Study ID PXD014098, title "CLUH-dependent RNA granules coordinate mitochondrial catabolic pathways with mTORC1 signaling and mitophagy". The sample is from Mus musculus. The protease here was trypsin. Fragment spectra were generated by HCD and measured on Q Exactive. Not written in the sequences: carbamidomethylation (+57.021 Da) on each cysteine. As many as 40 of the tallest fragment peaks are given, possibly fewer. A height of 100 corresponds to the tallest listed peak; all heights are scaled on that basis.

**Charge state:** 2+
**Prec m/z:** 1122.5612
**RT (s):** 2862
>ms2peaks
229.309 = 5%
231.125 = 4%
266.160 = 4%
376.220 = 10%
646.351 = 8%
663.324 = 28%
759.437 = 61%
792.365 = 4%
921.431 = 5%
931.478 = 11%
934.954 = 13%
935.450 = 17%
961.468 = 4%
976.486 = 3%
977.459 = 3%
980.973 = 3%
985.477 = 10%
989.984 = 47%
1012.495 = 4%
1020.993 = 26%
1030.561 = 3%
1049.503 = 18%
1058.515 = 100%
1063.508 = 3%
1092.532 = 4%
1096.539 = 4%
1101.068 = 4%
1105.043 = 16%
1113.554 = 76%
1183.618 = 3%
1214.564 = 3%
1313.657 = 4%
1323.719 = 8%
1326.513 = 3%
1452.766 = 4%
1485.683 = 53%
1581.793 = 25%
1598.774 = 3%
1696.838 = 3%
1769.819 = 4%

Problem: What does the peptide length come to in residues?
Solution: The peptide has 22 residues.

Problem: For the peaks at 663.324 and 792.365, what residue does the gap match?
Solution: A residue mass of 129.043, that of glutamate (E), matches the observed gap of 129.041.

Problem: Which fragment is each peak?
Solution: 266.160 (b2); 376.220 (y4); 646.351 (y7); 663.324 (b7); 759.437 (y8); 792.365 (b8); 931.478 (y10); 934.954 (b18^2+); 935.450 (b18^2+ iso1); 961.468 (y19^2+); 976.486 (b19-H2O^2+); 980.973 (y20-H2O^2+); 985.477 (b19^2+); 989.984 (y20^2+); 1012.495 (b20-NH3^2+); 1020.993 (b20^2+); 1030.561 (y11); 1049.503 (b21^2+); 1058.515 (y21^2+); 1113.554 (precursor-H2O^2+); 1214.564 (b11); 1313.657 (b12); 1323.719 (y13); 1452.766 (y14); 1485.683 (b14); 1581.793 (y15); 1598.774 (b15); 1696.838 (y16); 1769.819 (b17)

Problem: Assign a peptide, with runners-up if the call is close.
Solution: KHGGPADEERHVGDLGNVTAGK, probability 0.99

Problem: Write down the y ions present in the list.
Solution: y4, y7, y8, y10, y11, y13, y14, y15, y16, y19, y20 and y21.

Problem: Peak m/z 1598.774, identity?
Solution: At m/z 1598.774 the ion is b15, which denotes the first 15 residues (KHGGPADEERHVGDL), charge 1+.

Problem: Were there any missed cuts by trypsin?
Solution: Number missed: 2, directly after K1 and R10.

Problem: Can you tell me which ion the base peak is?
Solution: m/z 1058.515 represents y21^2+, namely the last 21 residues (HGGPADEERHVGDLGNVTAGK), charge 2+.